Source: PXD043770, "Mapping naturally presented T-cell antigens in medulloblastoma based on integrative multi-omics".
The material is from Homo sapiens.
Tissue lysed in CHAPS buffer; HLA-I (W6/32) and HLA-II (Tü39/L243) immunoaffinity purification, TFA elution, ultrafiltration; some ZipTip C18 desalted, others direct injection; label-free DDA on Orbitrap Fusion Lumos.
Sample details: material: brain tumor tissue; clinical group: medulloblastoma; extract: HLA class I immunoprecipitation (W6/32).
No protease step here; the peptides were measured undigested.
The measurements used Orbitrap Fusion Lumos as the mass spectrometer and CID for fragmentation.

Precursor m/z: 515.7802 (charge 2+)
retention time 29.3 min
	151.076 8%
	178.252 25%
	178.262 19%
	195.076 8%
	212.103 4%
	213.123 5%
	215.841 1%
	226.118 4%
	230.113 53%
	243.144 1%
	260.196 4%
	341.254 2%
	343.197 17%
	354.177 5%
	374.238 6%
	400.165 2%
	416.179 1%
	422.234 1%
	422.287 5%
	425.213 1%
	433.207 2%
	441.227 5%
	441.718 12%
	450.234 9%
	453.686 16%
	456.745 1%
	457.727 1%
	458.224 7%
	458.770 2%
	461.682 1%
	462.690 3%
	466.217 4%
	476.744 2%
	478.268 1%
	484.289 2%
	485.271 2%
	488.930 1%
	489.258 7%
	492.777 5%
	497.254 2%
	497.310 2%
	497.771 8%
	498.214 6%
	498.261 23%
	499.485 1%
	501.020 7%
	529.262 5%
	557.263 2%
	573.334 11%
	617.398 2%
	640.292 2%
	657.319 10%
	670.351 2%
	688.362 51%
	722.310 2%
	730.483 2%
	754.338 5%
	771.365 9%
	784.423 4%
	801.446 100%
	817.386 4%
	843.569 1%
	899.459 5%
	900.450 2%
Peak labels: y(2) = 260.196 | y(3) = 374.238 | y(5) = 573.334 | y(6) = 688.362 | y(7) = 801.446 | b(2) = 230.113 | b(3) = 343.197 | b(4) = 458.224 | b(5) = 529.262 | b(6) = 657.319 | b(7) = 771.365 | b(8) = 899.459 | b(8)++ = 450.234 | y(4)-H2O = 484.289 | y(4)-NH3 = 485.271 | y(6)-H2O = 670.351 | y(7)-NH3 = 784.423 | y(8)-NH3++ = 456.745 | b(2)-H2O = 212.103 | b(6)-NH3 = 640.292 | b(7)-NH3 = 754.338 | b(8)-H2O++ = 441.227 | b(8)-NH3++ = 441.718 | int NK = 243.144
Ranking:
1. TQIDAQNKL, probability 0.99
PTMs: none
Molecular formula: C43H75N13O16
Monoisotopic mass: 1029.5455 Da
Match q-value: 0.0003
Species: Homo sapiens
Order not shown by the fragments: T1-Q2